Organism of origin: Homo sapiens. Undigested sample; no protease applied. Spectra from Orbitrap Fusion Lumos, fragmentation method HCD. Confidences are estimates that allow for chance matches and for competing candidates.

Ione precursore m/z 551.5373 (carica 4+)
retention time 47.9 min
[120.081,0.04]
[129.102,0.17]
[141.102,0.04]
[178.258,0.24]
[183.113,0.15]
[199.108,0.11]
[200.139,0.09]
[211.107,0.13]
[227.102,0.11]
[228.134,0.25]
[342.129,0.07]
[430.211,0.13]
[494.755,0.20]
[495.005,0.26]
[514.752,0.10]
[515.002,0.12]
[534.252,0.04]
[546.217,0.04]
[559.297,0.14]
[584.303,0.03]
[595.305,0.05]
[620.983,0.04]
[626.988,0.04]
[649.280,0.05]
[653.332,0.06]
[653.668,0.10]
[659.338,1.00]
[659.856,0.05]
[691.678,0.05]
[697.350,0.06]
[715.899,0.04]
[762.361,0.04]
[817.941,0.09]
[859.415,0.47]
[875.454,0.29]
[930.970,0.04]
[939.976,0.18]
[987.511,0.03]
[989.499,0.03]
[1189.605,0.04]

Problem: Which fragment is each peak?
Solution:
y4+ 534.252
y5+ 649.280
y6+ 762.361
y7+ 859.415
y7++ 430.211
y8+ 987.511
y10+ 1189.605
y10++ 595.305
y12++ 715.899
y14++ 817.941
y15++ 875.454
y16++ 939.976
y16+++ 626.988
y17+++ 659.338
y17++++ 494.755
y18+++ 697.350
b2+ 228.134
y16-H2O++ 930.970
b2-NH3+ 211.107
a2+ 200.139
internal PE-CO 199.108
internal PE 227.102
internal PED 342.129
internal PEDGF 546.217
imm. F 120.081
y17++++ iso1 495.005

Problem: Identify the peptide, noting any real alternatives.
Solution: INPEDGFIKTTKPLDREET
Confidence: 99%
Next best: none in contention